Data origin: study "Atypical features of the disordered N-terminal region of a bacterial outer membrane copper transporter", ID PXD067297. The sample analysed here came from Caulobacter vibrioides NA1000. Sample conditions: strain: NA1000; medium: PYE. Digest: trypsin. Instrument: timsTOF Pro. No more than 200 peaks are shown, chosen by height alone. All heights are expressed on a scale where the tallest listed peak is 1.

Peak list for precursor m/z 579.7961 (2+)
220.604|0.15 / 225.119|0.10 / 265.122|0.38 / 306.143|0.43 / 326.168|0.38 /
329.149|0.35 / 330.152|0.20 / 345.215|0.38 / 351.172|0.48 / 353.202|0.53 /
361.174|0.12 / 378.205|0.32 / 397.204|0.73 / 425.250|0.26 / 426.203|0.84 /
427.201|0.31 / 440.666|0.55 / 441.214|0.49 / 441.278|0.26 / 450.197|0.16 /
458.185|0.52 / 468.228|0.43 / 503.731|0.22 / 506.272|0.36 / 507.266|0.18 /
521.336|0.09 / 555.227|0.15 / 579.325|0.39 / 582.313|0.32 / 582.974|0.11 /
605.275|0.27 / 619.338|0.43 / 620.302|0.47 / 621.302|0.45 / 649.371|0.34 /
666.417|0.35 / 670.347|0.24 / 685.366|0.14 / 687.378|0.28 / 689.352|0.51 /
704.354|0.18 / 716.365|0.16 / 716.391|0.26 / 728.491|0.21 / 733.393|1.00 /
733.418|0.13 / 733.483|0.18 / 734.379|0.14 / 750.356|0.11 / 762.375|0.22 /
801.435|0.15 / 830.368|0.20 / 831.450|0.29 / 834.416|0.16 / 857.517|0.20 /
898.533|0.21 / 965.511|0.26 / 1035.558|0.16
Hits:
- TYLQNIPYF	0.99
Mods: none | Monoisotopic mass: 1157.5757 Da | Precursor mass error: +1.7 ppm | Taxon: Caulobacter vibrioides | Neutral mass: 1157.578 Da | Termini: one end was not made by the enzyme | Stretches of unproven order: T1-Y2, Y8-F9
Annotated peaks:
y2 329.149
y3 426.203
b2 265.122
b3 378.205
b4 506.272
b5 620.302
b6 733.393
b6-NH3 716.365